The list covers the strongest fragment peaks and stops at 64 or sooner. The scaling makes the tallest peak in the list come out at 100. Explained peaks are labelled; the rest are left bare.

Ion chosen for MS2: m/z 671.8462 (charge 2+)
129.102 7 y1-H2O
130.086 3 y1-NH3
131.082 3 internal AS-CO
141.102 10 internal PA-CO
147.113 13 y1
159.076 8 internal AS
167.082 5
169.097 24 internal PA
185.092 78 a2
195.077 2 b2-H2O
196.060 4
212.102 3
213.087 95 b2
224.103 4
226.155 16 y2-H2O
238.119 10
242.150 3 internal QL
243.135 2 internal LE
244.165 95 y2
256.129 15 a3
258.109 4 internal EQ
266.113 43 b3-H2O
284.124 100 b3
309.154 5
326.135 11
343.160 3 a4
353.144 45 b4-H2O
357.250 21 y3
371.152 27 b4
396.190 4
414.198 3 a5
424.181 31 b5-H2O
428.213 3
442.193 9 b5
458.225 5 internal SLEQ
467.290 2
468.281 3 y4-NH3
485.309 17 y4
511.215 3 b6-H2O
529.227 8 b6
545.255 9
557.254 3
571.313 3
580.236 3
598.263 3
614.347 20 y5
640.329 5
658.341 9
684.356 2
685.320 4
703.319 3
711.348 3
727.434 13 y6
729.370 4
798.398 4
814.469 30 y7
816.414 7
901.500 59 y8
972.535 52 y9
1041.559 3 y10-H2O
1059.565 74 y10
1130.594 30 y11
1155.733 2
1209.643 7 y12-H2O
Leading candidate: DPASASSLEQLPK
Chance of being right: 99%
Mods: none
Monoisotopic mass: 1341.6776 Da
Precursor mass error: +0.2 ppm
Matched intensity: 90%
Residues whose order the peaks leave open: D1-P2

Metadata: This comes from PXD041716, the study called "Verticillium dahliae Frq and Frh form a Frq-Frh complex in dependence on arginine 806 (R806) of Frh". The sample is from Verticillium dahliae JR2. Sample conditions: strain: JR2; material: mycelium; medium: simulated xylem medium; time: 2 days; extract: GFP pull-down eluate. The digestion used trypsin. Measured on Q Exactive HF. Where isotope peaks gave a fragment's charge, it was converted to its singly charged m/z.